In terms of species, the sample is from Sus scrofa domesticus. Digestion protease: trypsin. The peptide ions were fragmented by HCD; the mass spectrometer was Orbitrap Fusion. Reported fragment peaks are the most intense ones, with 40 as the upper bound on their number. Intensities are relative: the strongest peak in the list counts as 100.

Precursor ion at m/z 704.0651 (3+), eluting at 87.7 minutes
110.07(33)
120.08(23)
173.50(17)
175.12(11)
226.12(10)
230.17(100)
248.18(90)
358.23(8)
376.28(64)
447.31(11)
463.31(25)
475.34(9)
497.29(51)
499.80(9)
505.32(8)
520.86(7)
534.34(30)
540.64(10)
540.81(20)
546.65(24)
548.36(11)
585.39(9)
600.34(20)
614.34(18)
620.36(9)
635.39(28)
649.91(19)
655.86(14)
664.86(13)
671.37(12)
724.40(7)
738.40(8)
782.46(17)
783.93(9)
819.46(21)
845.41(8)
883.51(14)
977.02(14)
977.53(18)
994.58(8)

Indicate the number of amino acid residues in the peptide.
A total of 12 residues.

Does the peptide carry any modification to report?
Yes, the following: a TMT 6/10/11-plex tag on the N-terminus, a TMT 6/10/11-plex tag on K1 and a TMT 6/10/11-plex tag on K12.

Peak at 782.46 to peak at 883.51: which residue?
The two peaks differ by 101.05; this matches threonine (T), residue mass 101.05.

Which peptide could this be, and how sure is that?
(tmt)-K(tmt)QYDSFTFTASK(tmt) 99%

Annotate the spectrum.
| m/z | ion |
|---|---|
| 120.08 | Imm-F |
| 230.17 | intact tag |
| 376.28 | y1 |
| 463.31 | y2 |
| 497.29 | b4^2+ |
| 534.34 | y3 |
| 540.81 | b5^2+ |
| 614.34 | b6^2+ |
| 635.39 | y4 |
| 655.86 | b7-H2O^2+ |
| 664.86 | b7^2+ |
| 738.40 | b8^2+ |
| 782.46 | y5 |
| 883.51 | y6 |